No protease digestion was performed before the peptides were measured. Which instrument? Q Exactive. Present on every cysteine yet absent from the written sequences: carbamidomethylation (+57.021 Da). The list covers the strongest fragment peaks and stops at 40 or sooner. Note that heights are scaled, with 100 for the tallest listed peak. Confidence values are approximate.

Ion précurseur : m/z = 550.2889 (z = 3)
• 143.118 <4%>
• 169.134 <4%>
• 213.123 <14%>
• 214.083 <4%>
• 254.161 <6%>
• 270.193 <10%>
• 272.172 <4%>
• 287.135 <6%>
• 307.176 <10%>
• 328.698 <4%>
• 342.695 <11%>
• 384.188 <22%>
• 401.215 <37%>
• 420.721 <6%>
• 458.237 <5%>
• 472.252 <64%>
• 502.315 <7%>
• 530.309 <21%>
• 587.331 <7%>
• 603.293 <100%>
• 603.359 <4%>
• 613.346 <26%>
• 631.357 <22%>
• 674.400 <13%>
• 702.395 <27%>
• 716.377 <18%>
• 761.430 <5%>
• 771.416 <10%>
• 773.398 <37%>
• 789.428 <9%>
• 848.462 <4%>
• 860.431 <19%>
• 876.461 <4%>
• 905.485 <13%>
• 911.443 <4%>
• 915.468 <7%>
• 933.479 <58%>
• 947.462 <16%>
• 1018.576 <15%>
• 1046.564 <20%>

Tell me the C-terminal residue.
Glutamate, i.e. E.

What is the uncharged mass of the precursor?
1647.845 Da. Working: subtract the proton mass 1.00728 from the m/z, then multiply by 3.

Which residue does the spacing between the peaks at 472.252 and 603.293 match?
The gap amounts to 131.041; the matching residue is methionine (M) at residue mass 131.040.

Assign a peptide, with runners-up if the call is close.
1) RLPYTASSGLMAPRE (confidence 99%)

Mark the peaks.
PR internal = 254.161, b2 = 270.193, y2-17 = 287.135, b5-18(2+) = 307.176, b6-18(2+) = 342.695, y3-17 = 384.188, y3 = 401.215, b9-18(2+) = 458.237, y4 = 472.252, a4 = 502.315, b4 = 530.309, y5 = 603.293, a5 = 603.359, b5-18 = 613.346, b5 = 631.357, a6 = 674.400, b6 = 702.395, y6 = 716.377, a7 = 761.430, b7-18 = 771.416, y7 = 773.398, b7 = 789.428, a8 = 848.462, y8 = 860.431, b8 = 876.461, a9 = 905.485, b9-18 = 915.468, b9 = 933.479, y9 = 947.462, a10 = 1018.576, b10 = 1046.564

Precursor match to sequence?
m/z (calc) = 550.2874; error = +2.8 ppm.

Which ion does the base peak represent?
Identity of m/z 603.293: y5 - the last 5 residues (MAPRE), charge 1+.

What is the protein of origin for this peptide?
V-type proton ATPase subunit S1 (Atp6ap1, Q9R1Q9, Mus musculus), residues 174 to 188.

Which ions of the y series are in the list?
y3, y4, y5, y6, y7, y8 and y9.